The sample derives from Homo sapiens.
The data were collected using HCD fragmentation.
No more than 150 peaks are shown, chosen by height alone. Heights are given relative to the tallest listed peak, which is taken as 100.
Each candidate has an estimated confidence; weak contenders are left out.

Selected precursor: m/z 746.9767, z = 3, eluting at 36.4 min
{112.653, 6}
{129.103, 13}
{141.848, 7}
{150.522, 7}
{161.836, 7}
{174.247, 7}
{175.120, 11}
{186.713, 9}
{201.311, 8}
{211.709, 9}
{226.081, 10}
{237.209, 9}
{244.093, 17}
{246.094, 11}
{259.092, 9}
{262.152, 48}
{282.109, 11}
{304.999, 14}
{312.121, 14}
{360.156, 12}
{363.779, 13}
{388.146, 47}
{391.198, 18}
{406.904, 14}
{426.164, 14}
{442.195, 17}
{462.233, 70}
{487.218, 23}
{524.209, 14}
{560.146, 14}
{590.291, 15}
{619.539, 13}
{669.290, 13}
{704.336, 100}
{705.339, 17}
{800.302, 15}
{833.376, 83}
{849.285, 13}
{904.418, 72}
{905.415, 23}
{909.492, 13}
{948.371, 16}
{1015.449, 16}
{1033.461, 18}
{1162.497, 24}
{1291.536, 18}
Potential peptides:
1. SGNEVSENMEEEAENQAESR (0.99)
Modifications: none; Chemical formula: C85H135N27O42S; Explained intensity: 72%; Taxon: Homo sapiens; Neutral mass: 2237.908 Da; Residues whose order the peaks leave open: S1-E4, S6-M9
Peak identities:
m/z 704.336: y6
m/z 833.376: y7
m/z 904.418: y8
m/z 462.233: y4
m/z 262.152: y2
m/z 388.146: b4
m/z 1162.497: y10
m/z 487.218: b5
m/z 905.415: y8 13C
m/z 1291.536: y11
m/z 1033.461: y9
m/z 391.198: y3
m/z 705.339: y6 13C
m/z 244.093: int NE
m/z 948.371: b9
m/z 1015.449: y9-H2O
m/z 590.291: y5
m/z 800.302: b8-NH3
m/z 175.120: y1
m/z 246.094: int NM
m/z 226.081: int NE-H2O
m/z 259.092: int EE